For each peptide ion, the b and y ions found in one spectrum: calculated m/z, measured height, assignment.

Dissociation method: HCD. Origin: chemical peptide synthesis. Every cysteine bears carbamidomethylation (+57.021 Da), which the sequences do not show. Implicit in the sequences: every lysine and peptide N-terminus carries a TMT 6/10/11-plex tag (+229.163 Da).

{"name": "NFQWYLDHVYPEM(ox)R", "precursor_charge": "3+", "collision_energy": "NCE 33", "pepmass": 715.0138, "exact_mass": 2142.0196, "mz": [175.119, 274.628, 322.154, 344.213, 451.197, 474.224, 491.282, 531.737, 548.250, 588.279, 619.340, 667.330, 669.811, 711.313, 716.864, 798.396, 805.419, 810.381, 911.444, 947.440, 968.483, 1062.467, 1081.567, 1175.551, 1196.594, 1333.653], "RelativeIntensity": [18, 1, 26, 12, 1, 22, 12, 7, 35, 3, 73, 100, 2, 66, 43, 20, 62, 27, 10, 8, 34, 5, 12, 5, 50, 2], "ion": ["y1+", "y4++", "y2+", "b1+", "y3+", "y7++", "b2+", "y8++", "y4+", "y9++", "b3+", "b8++", "y10++", "y5+", "b9++", "b10++", "b4+", "y6+", "b12++", "y7+", "b5+", "y8+", "b6+", "y9+", "b7+", "b8+"]}

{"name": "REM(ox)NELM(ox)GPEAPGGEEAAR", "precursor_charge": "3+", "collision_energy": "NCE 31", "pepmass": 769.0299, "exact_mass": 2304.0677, "mz": [175.119, 317.193, 393.691, 429.209, 446.236, 453.221, 509.763, 542.257, 570.768, 583.281, 611.792, 689.321, 724.839, 760.358, 786.374, 857.411, 986.454, 994.948, 1018.519, 1083.506, 1140.528, 1287.563], "RelativeIntensity": [9, 9, 23, 5, 9, 14, 14, 14, 5, 18, 9, 14, 27, 36, 100, 23, 5, 5, 5, 18, 27, 5], "ion": ["y1+", "y3+", "y8++", "y9++", "y4+", "b5++", "b6++", "y11++", "y12++", "b7++", "b8++", "y7+", "b10++", "b11++", "y8+", "y9+", "y10+", "b16++", "b6+", "y11+", "y12+", "y13+"]}

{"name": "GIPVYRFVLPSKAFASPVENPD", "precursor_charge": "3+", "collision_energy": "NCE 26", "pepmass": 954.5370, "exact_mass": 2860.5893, "mz": [231.098, 287.192, 345.140, 400.276, 458.284, 474.183, 637.895, 670.304, 757.336, 908.566, 944.085, 1017.619, 1053.137, 1096.653, 1194.714, 1231.668, 1259.235, 1316.257], "RelativeIntensity": [100, 5, 22, 33, 5, 5, 10, 15, 5, 5, 8, 5, 8, 12, 10, 5, 15, 20], "ion": ["y2+", "b1+", "y3+", "b2+", "b6++", "y4+", "b9++", "y6+", "y7+", "b12++", "b13++", "b14++", "b15++", "b16++", "b18++", "y20++", "b19++", "b20++"]}

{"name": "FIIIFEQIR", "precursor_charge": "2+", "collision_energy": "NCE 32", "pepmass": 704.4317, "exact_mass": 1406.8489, "mz": [175.119, 288.203, 377.239, 416.262, 490.323, 545.304, 603.407, 692.373, 716.491, 805.457, 863.559, 918.541, 992.602, 1031.625, 1120.660, 1233.745], "RelativeIntensity": [73, 7, 99, 50, 87, 9, 83, 28, 95, 57, 46, 86, 71, 100, 54, 17], "ion": ["y1+", "y2+", "b1+", "y3+", "b2+", "y4+", "b3+", "y5+", "b4+", "y6+", "b5+", "y7+", "b6+", "y8+", "b7+", "b8+"]}

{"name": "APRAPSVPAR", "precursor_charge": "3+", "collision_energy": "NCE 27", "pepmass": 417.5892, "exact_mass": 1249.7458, "mz": [172.108, 175.119, 277.684, 301.207, 313.203, 313.685, 343.209, 349.203, 405.245, 442.277, 454.779, 475.780, 503.306, 529.309, 538.824, 626.362, 697.399], "RelativeIntensity": [4, 54, 62, 14, 21, 31, 33, 4, 12, 11, 64, 12, 19, 17, 100, 39, 18], "ion": ["y3++", "y1+", "b3++", "b1+", "b4++", "y6++", "y3+", "y7++", "b6++", "y4+", "b7++", "y9++", "b8++", "y5+", "b9++", "y6+", "y7+"]}

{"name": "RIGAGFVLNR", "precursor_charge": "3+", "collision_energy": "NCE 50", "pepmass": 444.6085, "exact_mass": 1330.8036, "mz": [175.119, 193.639, 278.692, 289.162, 314.211, 342.721, 386.271, 416.256, 501.314, 556.377, 627.414, 648.383, 684.435, 705.404, 776.441, 831.504, 833.463], "RelativeIntensity": [100, 18, 5, 18, 6, 38, 11, 10, 22, 4, 4, 8, 23, 8, 2, 7, 7], "ion": ["y1+", "b1++", "b3++", "y2+", "b4++", "b5++", "b1+", "b6++", "y4+", "b3+", "b4+", "y5+", "b5+", "y6+", "y7+", "b6+", "y8+"]}

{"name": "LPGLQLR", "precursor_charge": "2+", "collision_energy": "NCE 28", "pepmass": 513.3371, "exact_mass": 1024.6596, "mz": [175.119, 288.203, 342.214, 343.254, 440.307, 497.328, 586.367, 610.413, 683.420, 738.471, 851.555], "RelativeIntensity": [30, 2, 4, 100, 1, 5, 1, 8, 66, 13, 8], "ion": ["y1+", "y2+", "y6++", "b1+", "b2+", "b3+", "y5+", "b4+", "y6+", "b5+", "b6+"]}

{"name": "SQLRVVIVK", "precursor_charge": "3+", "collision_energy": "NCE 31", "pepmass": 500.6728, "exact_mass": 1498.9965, "mz": [357.727, 376.276, 407.261, 445.261, 456.795, 475.344, 513.337, 528.379, 558.345, 562.871, 588.428, 592.408, 687.497, 786.565, 1025.667], "RelativeIntensity": [94, 65, 18, 29, 24, 100, 24, 12, 18, 29, 76, 18, 41, 41, 6], "ion": ["b4++", "y1+", "b5++", "b2+", "b6++", "y2+", "b7++", "y7++", "b3+", "b8++", "y3+", "y8++", "y4+", "y5+", "b7+"]}

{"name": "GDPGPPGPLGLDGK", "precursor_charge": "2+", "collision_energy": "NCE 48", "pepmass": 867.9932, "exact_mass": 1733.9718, "mz": [287.192, 376.276, 402.219, 433.297, 499.271, 548.324, 556.293, 653.346, 661.408, 718.430, 807.420, 831.514, 928.567, 985.588, 1082.641], "RelativeIntensity": [22, 7, 100, 47, 8, 10, 17, 4, 3, 8, 2, 2, 3, 2, 2], "ion": ["b1+", "y1+", "b2+", "y2+", "b3+", "y3+", "b4+", "b5+", "y4+", "y5+", "b7+", "y6+", "y7+", "y8+", "y9+"]}

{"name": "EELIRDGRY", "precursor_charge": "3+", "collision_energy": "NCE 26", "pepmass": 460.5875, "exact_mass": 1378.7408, "mz": [182.081, 359.213, 395.204, 435.766, 446.754, 488.255, 493.279, 510.231, 511.275, 601.339, 714.424], "RelativeIntensity": [18, 18, 55, 18, 64, 91, 100, 36, 27, 100, 9], "ion": ["y1+", "b1+", "y3+", "b5++", "y7++", "b2+", "b6++", "y4+", "y8++", "b3+", "b4+"]}

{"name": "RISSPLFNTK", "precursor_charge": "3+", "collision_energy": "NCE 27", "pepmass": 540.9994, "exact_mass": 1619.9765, "mz": [442.282, 477.323, 515.816, 572.837, 591.366], "RelativeIntensity": [100, 33, 100, 33, 67], "ion": ["b6++", "y2+", "b7++", "b8++", "y3+"]}

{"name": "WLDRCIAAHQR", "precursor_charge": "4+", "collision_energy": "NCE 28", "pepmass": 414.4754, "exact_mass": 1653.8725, "mz": [175.119, 220.622, 256.140, 291.659, 303.178, 337.847, 348.201, 400.734, 413.884, 416.250, 428.216, 440.236, 451.575, 480.750, 494.261, 506.267, 511.274, 529.334, 537.292, 563.780, 572.810, 582.311, 608.329, 620.322, 644.361, 676.858, 695.395], "RelativeIntensity": [25, 74, 14, 6, 92, 26, 3, 19, 2, 20, 5, 70, 7, 48, 8, 3, 44, 9, 58, 5, 85, 17, 100, 15, 16, 5, 2], "ion": ["y1+", "y3++", "y4++", "y5++", "y2+", "y8+++", "y6++", "b4++", "y10+++", "b1+", "y7++", "y3+", "b9+++", "b5++", "b10+++", "y8++", "y4+", "b2+", "b6++", "y9++", "b7++", "y5+", "b8++", "y10++", "b3+", "b9++", "y6+"]}

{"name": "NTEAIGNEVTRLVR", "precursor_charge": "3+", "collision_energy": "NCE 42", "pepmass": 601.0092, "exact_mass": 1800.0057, "mz": [175.119, 272.190, 274.187, 322.714, 344.213, 372.248, 387.271, 436.769, 445.261, 493.791, 522.301, 543.373, 574.303, 578.844, 614.362, 644.420, 645.341, 678.883, 707.878, 729.407, 743.489, 758.425, 764.420, 813.954, 815.446, 929.489, 986.574, 1043.596, 1058.532, 1156.680, 1227.717], "RelativeIntensity": [95, 3, 9, 3, 24, 24, 17, 4, 26, 4, 9, 2, 90, 7, 18, 2, 100, 4, 17, 10, 3, 17, 7, 9, 21, 8, 1, 5, 6, 2, 1], "ion": ["y1+", "y4++", "y2+", "y5++", "b1+", "y6++", "y3+", "y7++", "b2+", "y8++", "y9++", "y4+", "b3+", "y10++", "y11++", "y5+", "b4+", "y12++", "b11++", "y13++", "y6+", "b5+", "b12++", "b13++", "b6+", "b7+", "y8+", "y9+", "b8+", "y10+", "y11+"]}

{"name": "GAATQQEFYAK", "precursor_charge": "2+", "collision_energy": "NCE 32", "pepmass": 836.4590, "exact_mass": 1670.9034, "mz": [287.192, 358.229, 376.276, 429.266, 447.313, 530.314, 610.376, 658.372, 757.445, 786.431, 886.487, 915.473, 1014.546, 1062.542, 1142.604, 1225.605, 1243.652, 1296.642, 1314.689, 1385.726], "RelativeIntensity": [27, 56, 100, 70, 81, 52, 66, 54, 76, 51, 52, 85, 40, 62, 27, 51, 37, 40, 35, 12], "ion": ["b1+", "b2+", "y1+", "b3+", "y2+", "b4+", "y3+", "b5+", "y4+", "b6+", "y5+", "b7+", "y6+", "b8+", "y7+", "b9+", "y8+", "b10+", "y9+", "y10+"]}